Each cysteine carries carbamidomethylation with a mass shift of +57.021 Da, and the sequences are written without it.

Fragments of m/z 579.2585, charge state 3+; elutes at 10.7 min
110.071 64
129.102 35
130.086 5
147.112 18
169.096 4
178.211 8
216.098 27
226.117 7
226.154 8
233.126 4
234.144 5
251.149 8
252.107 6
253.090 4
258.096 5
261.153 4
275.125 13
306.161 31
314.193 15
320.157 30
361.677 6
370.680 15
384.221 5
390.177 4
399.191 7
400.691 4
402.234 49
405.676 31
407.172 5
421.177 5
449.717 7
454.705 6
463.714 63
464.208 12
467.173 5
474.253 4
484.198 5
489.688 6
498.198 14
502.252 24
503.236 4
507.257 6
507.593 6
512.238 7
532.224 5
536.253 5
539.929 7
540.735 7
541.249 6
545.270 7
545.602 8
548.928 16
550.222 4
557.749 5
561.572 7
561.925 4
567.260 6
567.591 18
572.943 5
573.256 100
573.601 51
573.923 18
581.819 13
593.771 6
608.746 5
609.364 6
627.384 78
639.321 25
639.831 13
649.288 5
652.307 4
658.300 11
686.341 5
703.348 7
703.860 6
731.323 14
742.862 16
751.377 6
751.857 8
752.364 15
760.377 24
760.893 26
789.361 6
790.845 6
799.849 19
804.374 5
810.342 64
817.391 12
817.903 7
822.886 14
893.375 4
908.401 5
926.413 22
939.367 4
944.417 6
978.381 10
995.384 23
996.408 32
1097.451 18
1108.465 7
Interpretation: HHNIHTGEKPYECN 0.90; else HHNIHTGEPKYECN 0.05
These differ by one swap of neighbours.
Modified residues: only the fixed ones; Monoisotopic mass: 1734.7533 Da; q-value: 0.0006; Observed mass: 1734.754 Da; Termini: one end was not made by the enzyme; Order taken from the database: N3-I4, K9-N14
Peak identities (first sequence):
  810.34 y6
  405.68 y6++
  939.37 y7
  996.41 y8
  1097.45 y9
  731.32 y12++
  799.85 y13++
  275.13 b2
  502.25 b4
  639.32 b5
  320.16 b5++
  370.68 b6++
  399.19 b7++
  926.41 b8
  463.71 b8++
  978.38 y8-H2O
  608.75 y10-H2O++
  790.85 y13-H2O++
  361.68 b6-H2O++
  390.18 b7-H2O++
  908.40 b8-H2O
  454.71 b8-H2O++
  474.25 a4
  573.26 prec-H2O+++
  226.15 internal-KP
  251.15 internal-IH
  252.11 internal-HN
  110.07 H immonium
  464.21 b8++ 13C

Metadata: Recorded for this sample: run type: standard; material: synthetic tryptic peptide pool. Instrument: Orbitrap Fusion ETD (fragmentation by HCD). Source: synthetic peptides.